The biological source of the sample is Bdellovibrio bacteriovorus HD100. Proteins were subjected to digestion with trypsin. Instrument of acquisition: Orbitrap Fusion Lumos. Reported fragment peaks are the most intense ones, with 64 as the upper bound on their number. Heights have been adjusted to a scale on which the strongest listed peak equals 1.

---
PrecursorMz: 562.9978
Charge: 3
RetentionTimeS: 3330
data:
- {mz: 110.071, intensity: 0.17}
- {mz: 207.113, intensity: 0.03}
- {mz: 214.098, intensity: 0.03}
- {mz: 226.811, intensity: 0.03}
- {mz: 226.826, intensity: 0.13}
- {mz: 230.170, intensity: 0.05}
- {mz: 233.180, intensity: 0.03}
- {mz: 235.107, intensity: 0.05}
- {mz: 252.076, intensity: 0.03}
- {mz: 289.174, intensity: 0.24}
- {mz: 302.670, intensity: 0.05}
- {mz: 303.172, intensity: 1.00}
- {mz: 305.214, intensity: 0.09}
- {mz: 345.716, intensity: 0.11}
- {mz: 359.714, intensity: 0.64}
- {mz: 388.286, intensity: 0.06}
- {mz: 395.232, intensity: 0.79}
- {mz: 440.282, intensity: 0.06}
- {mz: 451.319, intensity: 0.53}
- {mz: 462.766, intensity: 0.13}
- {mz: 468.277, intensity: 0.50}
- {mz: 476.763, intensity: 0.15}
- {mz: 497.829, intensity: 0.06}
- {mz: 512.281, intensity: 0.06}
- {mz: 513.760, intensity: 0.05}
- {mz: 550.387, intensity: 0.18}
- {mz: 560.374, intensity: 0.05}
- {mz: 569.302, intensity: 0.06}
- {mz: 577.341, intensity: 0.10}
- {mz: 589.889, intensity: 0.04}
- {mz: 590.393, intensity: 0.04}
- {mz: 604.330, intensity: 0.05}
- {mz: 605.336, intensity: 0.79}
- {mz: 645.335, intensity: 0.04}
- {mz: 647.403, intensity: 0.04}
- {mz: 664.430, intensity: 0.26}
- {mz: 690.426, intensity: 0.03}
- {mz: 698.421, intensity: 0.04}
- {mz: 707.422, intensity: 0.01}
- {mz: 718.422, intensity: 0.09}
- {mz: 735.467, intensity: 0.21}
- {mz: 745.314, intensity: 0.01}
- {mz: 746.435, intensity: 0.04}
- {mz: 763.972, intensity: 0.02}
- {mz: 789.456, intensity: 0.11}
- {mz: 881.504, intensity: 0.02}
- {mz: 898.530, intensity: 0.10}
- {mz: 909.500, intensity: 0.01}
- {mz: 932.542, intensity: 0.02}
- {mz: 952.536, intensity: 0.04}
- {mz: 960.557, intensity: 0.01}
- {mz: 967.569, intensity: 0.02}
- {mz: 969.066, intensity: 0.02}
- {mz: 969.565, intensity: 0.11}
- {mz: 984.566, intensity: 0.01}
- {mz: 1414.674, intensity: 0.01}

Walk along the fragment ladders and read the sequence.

Precursor neutral mass is 1685.972 Da (m/z 562.9978, charge state 3+).

y ions read from the C-terminal end; the starting point is water plus a proton (19.018):
y1 451.319: +432.301 = K(+304.21)
y2 550.387: +99.068 = V
y3 664.430: +114.043 = N
y4 735.467: +71.037 = A
y5 898.530: +163.063 = Y
y6 969.565: +71.035 = A
The whole peptide (MH+) lies 717.41 above the last y ion, matching a gap (residues unknown)

Series: b; read from: N-terminus; start: a proton (1.007):
b1 468.277: +467.270 = Y with the terminal +304.21
b2 605.336: +137.059 = H
b3 718.422: +113.086 = L/I
b4 789.456: +71.034 = A

Spectrum assigned to [+304.2071]-YHLAYANVK[+304.2071] (calc. 1685.975 Da). The masses do not tell L from I, so that choice is not read from the ladders.

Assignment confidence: 99%
Identified fragments:
imm. H: 110.071
int. AY-CO: 207.113
int. AY: 235.107
b2++: 303.172
cleaved tag: 305.214
b3++: 359.714
b4++: 395.232
a1+: 440.282
y1+: 451.319
b1+: 468.277
b5++: 476.763
b6++: 512.281
y2+: 550.387
b7++: 569.302
a2+: 577.341
b2+: 605.336
y3-NH3+: 647.403
y3+: 664.430
a3+: 690.426
b3+: 718.422
y4+: 735.467
b4+: 789.456
y5-NH3+: 881.504
y5+: 898.530
y6+: 969.565